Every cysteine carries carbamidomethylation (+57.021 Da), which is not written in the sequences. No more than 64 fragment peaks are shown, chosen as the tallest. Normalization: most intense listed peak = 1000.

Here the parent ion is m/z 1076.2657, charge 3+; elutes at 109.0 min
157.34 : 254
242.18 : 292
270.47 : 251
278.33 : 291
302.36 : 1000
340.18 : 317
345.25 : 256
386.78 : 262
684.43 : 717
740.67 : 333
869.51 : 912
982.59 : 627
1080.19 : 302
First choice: KPVSFSNILLGACLNLSEVTTLGQPLEVVK (about even)
Peak assignments: 869.51 -> y8; 684.43 -> y6; 982.59 -> y9; 340.18 -> PLE internal; 345.25 -> y3

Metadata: Source species: Saccharomyces cerevisiae. Complexome profiling of yeast mitochondria: digitonin-solubilised mitochondrial protein assemblies were separated by blue native gel electrophoresis, the gel lane was cryo-sliced into 0.3 mm slices and each slice was analysed by quantitative LC-MS to build abundance-mass profiles for the mitochondrial proteome. The profiles were used to find assemblies and quality-control factors at the protein import gate. Digestion protease: trypsin. The instrument in this experiment was Orbitrap Exploris 480.